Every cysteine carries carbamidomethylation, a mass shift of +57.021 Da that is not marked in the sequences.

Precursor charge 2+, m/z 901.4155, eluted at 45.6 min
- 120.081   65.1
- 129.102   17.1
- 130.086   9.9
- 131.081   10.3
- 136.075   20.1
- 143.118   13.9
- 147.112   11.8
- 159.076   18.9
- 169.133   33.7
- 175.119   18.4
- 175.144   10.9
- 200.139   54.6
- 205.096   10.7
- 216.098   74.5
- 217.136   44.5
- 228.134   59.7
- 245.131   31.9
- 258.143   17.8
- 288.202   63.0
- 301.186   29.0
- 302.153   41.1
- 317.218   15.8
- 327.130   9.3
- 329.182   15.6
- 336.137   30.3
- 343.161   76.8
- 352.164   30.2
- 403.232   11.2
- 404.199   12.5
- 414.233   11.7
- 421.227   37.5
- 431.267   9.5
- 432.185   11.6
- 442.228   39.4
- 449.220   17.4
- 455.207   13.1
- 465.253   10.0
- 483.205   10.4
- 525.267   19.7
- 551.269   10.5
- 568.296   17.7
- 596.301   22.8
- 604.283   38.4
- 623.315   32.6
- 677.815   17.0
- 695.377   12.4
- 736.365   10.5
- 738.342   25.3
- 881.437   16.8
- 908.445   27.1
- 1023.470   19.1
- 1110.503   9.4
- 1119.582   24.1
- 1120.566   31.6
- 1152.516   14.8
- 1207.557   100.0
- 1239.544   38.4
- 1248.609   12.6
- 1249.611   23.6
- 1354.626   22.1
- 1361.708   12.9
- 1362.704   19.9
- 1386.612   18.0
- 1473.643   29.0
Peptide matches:
* SAGLSFSEDGIDGYDLR [firm, 99%]
PTMs: none; Chemical formula: C77H116N20O30; Calculated monoisotopic mass: 1800.8166 Da; Share of listed intensity explained: 38%; Bonds covered: 13 of 16; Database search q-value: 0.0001; Order taken from the database: S1-A2, G10-I11, G13-Y14
Peak identities: 175.119: y1 +R; 288.202: y2 +L; 403.232: y3 +D; 623.315: y5 +GY; 738.342: y6 +D; 908.445: y8 +GI; 1023.470: y9 +D; 1152.516: y10 +E; 1239.544: y11 +S; 1386.612: y12 +F; 1473.643: y13 +S; 159.076: b2 +SA; 216.098: b3 +G; 329.182: b4 +L; 131.081: a2; 301.186: a4; 258.143: GLS internal; 343.161: GIDG internal; 120.081: Imm-F; 136.075: Imm-Y

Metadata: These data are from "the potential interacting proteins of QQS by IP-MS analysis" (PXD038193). Sample: Arabidopsis thaliana. The study looks for proteins that interact with QQS in Arabidopsis anthers at flower stages 12-15. Anthers from plants overexpressing tagged QQS (35S:QQS-Flag or 35S:QQS-GFP) and from wild type were immunoprecipitated with anti-FLAG or anti-GFP and analysed by MS. Wild type serves as the background control for each tag. Sample details: material: anthers; time: flower stage 12-15; genotype: wild type; extract: anti-FLAG immunoprecipitation. Digested with trypsin. For these measurements the instrument was LTQ and fragmentation was done by HCD.